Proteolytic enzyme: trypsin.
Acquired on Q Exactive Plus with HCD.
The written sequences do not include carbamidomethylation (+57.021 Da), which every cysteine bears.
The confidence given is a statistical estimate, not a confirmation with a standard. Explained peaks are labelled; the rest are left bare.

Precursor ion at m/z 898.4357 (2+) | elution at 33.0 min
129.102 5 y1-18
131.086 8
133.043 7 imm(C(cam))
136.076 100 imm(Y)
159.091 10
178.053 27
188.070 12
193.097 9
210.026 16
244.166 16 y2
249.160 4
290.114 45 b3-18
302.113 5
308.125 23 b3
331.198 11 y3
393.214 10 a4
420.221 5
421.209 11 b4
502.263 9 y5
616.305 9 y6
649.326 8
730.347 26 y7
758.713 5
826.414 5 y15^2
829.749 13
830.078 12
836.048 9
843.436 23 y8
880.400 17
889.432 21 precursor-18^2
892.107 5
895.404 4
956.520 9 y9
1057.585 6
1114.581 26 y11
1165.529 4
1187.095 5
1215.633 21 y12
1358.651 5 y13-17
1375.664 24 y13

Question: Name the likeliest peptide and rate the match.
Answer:
1. GSYICTGTLLNNGNSPK - confident, 99%

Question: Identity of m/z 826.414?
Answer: m/z 826.414 is y15^2: the last 15 residues (YICTGTLLNNGNSPK), charge 2+.